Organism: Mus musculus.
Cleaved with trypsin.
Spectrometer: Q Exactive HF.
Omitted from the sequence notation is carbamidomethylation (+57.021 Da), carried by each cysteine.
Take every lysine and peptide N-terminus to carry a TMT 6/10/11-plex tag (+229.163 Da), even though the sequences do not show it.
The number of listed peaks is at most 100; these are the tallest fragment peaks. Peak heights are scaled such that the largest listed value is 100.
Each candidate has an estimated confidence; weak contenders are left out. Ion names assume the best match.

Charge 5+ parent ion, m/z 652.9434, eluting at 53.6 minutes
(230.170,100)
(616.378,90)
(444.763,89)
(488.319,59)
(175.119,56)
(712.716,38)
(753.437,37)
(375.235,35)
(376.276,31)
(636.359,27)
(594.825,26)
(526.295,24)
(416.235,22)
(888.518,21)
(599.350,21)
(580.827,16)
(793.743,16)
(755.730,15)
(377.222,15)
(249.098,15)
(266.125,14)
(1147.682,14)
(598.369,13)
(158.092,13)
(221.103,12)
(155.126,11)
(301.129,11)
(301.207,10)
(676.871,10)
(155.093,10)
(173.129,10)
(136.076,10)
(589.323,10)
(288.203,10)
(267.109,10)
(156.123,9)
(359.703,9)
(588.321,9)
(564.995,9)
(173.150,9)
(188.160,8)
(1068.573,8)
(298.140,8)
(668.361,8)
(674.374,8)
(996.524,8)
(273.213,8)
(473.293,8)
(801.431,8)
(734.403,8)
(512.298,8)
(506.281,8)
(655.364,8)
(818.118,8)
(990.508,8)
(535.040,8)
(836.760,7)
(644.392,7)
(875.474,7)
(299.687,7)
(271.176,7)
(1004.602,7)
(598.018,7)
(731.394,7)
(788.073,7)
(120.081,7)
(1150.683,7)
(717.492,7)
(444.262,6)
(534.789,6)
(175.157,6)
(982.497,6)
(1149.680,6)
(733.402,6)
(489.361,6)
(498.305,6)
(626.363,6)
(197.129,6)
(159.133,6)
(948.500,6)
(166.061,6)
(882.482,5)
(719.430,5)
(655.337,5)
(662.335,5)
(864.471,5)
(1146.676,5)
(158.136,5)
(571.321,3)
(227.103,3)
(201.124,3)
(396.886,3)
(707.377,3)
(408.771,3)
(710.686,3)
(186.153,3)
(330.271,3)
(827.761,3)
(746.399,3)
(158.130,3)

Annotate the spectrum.
175.119 = y(1), 288.203 = y(2), 375.235 = y(3), 488.319 = y(4), 616.378 = y(5), 753.437 = y(6), 377.222 = y(6)++, 882.482 = y(7), 996.524 = y(8), 301.207 = b(1), 416.235 = b(2), 888.518 = b(4), 444.763 = b(4)++, 526.295 = b(5)++, 594.825 = b(6)++, 396.886 = b(6)+++, 668.361 = b(7)++, 564.995 = b(8)+++, 598.018 = b(9)+++, 636.359 = b(10)+++, 674.374 = b(11)+++, 1068.573 = b(12)++, 712.716 = b(12)+++, 755.730 = b(13)+++, 793.743 = b(14)+++, 836.760 = b(15)+++, 158.092 = y(1)-NH3, 271.176 = y(2)-NH3, 598.369 = y(5)-H2O, 599.350 = y(5)-NH3, 299.687 = y(5)-H2O++, 864.471 = y(7)-H2O, 273.213 = a(1), 173.129 = internal LS-CO, 201.124 = internal LS, 249.098 = internal EH-H2O, 266.125 = internal HQ, 267.109 = internal EH, 301.129 = internal YH, 473.293 = internal DK, 588.321 = internal DKD, 719.430 = internal FKVD, 120.081 = imm F, 136.076 = imm Y, 230.170 = whole tag

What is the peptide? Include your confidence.
1) ADKDYHFKVDNDENEHQLSLR	99%